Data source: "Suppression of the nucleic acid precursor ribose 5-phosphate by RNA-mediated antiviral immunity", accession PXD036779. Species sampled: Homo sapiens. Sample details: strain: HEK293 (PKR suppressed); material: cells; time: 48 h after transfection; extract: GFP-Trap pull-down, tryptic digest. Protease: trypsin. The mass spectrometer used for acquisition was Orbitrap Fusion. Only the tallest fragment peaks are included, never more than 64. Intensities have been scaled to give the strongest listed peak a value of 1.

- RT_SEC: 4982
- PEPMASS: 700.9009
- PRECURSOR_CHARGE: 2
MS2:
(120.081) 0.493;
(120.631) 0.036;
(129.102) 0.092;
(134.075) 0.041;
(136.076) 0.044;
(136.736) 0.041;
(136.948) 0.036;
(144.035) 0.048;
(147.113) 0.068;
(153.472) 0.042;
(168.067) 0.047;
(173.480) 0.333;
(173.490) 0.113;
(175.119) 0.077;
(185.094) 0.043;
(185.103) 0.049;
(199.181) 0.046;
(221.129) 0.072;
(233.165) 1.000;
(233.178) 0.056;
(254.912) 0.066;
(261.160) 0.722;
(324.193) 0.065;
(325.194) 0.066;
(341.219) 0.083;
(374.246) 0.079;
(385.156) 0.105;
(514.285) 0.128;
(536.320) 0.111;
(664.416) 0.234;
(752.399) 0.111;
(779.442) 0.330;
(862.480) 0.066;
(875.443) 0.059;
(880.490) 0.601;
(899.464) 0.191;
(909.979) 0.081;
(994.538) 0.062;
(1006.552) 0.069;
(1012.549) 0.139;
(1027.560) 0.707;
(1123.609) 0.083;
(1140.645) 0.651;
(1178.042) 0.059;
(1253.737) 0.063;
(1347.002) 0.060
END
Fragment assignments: 233.165 (a2) | 261.160 (b2) | 1027.560 (y8) | 1140.645 (y9) | 880.490 (y7) | 120.081 (F immonium) | 779.442 (y6) | 664.416 (y5) | 514.285 (y8^2+) | 129.102 (y1-H2O) | 1123.609 (y9-NH3) | 374.246 (b3) | 147.113 (y1) | 862.480 (y7-H2O) | 1253.737 (y10)
Candidate: FLLFTDTFLRK
Match confidence: very high, 99%
Also possible: nothing close
Modified residues: none
Theoretical neutral mass: 1399.7864 Da
Bonds covered: 7 of 10
Species: Homo sapiens
Measured neutral mass: 1399.787 Da